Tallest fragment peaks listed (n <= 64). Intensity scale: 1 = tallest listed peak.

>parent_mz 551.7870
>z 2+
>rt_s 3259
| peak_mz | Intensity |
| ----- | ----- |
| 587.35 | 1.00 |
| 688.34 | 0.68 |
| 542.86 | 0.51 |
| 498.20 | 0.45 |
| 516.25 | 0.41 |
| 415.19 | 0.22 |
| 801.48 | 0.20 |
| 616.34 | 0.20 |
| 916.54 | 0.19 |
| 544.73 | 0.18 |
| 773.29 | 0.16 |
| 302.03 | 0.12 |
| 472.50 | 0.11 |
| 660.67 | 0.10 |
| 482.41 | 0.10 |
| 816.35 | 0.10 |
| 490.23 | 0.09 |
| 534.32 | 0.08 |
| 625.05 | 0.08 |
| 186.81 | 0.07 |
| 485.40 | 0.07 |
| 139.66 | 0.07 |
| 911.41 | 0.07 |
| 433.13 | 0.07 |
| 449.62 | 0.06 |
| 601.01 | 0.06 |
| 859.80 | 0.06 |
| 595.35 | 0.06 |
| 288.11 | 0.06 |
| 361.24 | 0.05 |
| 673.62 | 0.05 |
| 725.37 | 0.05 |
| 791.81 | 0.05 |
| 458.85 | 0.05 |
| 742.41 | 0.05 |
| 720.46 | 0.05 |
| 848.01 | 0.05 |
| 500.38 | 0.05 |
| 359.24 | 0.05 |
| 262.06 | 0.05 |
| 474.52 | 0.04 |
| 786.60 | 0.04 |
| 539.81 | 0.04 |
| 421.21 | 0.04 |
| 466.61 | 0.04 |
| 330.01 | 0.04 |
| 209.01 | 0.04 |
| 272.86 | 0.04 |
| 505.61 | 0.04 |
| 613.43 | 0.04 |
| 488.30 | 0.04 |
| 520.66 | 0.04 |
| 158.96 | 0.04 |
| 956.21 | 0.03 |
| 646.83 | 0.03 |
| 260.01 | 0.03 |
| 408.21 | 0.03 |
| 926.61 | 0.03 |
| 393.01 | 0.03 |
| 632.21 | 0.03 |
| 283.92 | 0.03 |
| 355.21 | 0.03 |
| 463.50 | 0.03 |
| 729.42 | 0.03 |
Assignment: VSDITPEVSR
Probability correct: 0.99
PTMs: none | Molecular formula: C46H79N13O18 | Intensity explained: 59% | Backbone bonds with an ion: 7 of 9 | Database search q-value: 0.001 | Source protein: Probable periplasmic serine endoprotease DegP-like (degP, A0A975BVB2) | Residues: 399-408 | Organism: Desulfonema magnum | Measured neutral mass: 1101.559 Da | Stretches of unproven order: V1-S2, S9-R10
What each peak is: 262.06 = y2, 302.03 = b3, 361.24 = y3, 415.19 = b4, 488.30 = a5, 490.23 = y4, 498.20 = b5-H2O, 516.25 = b5, 542.86 = prec-H2O^2+, 587.35 = y5, 595.35 = b6-H2O, 613.43 = b6, 688.34 = y6, 742.41 = b7, 801.48 = y7, 916.54 = y8

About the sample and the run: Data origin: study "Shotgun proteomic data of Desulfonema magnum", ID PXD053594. organism=Desulfonema magnum str. Montpellier. Sample conditions: material: cells; medium: malate; extract: whole-cell lysate, in-solution tryptic digest (shotgun). Digestion: trypsin. Note that the instrument was Bruker Daltonics amaZon series. Fragments were measured at unit resolution, so match them within 0.5 m/z.